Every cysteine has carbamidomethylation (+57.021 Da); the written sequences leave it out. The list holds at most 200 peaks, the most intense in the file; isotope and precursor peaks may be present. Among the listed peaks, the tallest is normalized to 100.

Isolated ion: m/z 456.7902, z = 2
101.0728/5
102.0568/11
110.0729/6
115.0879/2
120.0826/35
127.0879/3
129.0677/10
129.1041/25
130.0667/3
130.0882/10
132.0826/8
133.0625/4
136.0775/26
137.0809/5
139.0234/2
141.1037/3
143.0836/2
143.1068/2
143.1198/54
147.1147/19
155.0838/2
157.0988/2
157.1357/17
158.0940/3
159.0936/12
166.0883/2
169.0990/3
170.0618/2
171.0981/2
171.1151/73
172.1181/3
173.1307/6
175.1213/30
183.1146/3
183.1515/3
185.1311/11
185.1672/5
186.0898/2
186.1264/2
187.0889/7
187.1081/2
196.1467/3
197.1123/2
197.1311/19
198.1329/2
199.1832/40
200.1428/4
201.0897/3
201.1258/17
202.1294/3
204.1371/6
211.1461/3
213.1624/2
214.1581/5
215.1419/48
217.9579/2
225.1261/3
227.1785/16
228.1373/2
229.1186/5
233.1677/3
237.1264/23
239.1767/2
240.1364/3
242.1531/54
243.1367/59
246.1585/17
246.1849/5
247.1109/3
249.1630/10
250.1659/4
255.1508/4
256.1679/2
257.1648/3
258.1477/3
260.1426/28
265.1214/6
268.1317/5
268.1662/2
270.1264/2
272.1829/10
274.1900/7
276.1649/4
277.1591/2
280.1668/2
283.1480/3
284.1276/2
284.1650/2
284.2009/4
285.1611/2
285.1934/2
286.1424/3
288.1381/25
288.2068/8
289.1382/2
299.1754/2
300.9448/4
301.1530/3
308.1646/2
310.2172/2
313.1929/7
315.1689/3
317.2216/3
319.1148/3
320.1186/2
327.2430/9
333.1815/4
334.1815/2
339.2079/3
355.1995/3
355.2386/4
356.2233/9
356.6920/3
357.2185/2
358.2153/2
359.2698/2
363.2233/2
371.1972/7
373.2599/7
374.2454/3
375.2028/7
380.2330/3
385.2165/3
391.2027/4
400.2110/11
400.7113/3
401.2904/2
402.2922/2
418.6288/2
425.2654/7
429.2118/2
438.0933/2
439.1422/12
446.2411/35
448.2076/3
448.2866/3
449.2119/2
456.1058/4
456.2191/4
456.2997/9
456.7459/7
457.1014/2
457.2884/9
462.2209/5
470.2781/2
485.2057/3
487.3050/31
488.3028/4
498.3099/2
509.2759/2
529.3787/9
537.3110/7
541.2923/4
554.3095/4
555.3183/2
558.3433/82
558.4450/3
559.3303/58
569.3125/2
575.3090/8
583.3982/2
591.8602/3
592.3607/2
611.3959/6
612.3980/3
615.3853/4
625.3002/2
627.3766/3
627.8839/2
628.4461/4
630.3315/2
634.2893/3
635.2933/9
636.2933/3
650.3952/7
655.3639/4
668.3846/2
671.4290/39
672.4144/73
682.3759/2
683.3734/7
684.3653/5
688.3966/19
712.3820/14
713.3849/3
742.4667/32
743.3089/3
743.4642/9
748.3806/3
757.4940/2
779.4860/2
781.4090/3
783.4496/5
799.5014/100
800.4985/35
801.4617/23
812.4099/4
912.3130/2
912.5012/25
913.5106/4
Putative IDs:
#1 IGALANVVR 99%
PTMs: none | Calculated mass: 911.5553 Da | Mass error: +11.6 ppm | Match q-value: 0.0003 | Protein match: Phenylalanine--tRNA ligase alpha subunit (pheS, A0AAW9K7Y8) | Protein positions: 59-67 | Organism: Carnobacterium maltaromaticum | Residues whose order the peaks leave open: I1-G2
Matched peaks: 143.12 is a2, 158.09 is y1-NH3, 171.12 is b2, 172.12 is b2 13C, 175.12 is y1, 214.16 is a3, 242.15 is b3, 256.17 is int ALA, 257.16 is y2-NH3, 274.19 is y2, 285.16 is int ANV, 299.18 is int LAN, 313.19 is int NVV, 327.24 is a4, 355.24 is b4, 363.22 is y7-NH3²⁺, 373.26 is y3, 470.28 is y4-NH3, 487.31 is y4, 558.34 is y5, 671.43 is y6, 742.47 is y7, 743.46 is y7 13C
Probable co-eluting peptide: LEIIAEAR, charge 2, m/z 457.78; its peaks: 243.14 is b2, 246.16 is y2, 356.22 is b3, 375.20 is y3, 446.24 is y4, 559.33 is y5, 672.41 is y6, 801.46 is y7

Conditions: The sample: material: bacterial cells; medium: meat simulation medium; time: exponential growth phase. Enzyme used for proteolysis: trypsin. The spectra come from Q Exactive HF-X, and fragmentation was by HCD.